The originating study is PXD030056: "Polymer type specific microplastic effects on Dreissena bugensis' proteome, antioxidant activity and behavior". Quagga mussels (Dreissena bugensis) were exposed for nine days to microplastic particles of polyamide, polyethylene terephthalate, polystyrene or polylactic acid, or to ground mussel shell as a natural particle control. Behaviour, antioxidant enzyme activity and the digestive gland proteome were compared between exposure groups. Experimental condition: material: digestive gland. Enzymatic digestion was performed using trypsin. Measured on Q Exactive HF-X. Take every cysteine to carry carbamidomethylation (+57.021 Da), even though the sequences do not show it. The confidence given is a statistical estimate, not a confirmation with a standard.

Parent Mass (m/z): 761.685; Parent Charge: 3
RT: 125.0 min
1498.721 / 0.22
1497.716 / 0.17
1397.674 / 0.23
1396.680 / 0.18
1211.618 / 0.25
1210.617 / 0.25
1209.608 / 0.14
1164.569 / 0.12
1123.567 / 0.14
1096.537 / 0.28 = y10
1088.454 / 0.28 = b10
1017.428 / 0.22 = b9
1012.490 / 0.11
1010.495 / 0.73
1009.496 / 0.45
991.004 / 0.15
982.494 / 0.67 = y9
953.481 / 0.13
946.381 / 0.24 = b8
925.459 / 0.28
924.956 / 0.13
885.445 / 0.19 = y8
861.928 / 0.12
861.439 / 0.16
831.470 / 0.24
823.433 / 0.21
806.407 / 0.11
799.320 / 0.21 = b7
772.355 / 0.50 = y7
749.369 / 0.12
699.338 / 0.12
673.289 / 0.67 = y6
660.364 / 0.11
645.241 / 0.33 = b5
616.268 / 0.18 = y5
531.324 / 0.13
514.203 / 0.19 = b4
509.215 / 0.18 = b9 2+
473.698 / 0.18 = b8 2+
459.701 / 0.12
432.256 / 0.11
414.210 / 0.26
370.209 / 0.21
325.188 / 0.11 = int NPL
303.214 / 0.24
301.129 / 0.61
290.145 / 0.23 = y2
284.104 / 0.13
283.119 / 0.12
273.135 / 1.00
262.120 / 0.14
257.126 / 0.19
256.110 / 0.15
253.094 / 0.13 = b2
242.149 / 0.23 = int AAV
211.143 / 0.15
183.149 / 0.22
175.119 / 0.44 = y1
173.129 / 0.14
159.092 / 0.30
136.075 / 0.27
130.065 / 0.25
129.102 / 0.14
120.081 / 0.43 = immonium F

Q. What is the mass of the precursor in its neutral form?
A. 2282.033 Da, which is the difference m/z − 1.00728 multiplied by 3.

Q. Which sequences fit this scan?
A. DHFNMPGFAAVNPLVGPNDDR [0.90]

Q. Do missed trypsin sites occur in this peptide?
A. No missed cleavages.

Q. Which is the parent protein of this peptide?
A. Purine nucleoside phosphorylase (DPMN_126390, A0A9D4JY33, Dreissena polymorpha), residues 162 to 182.

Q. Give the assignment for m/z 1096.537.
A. For m/z 1096.537, the assignment is y10: the last 10 residues (NPLVGPNDDR), charge 1+.

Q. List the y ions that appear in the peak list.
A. y1, y2, y5, y6, y7, y8, y9 and y10.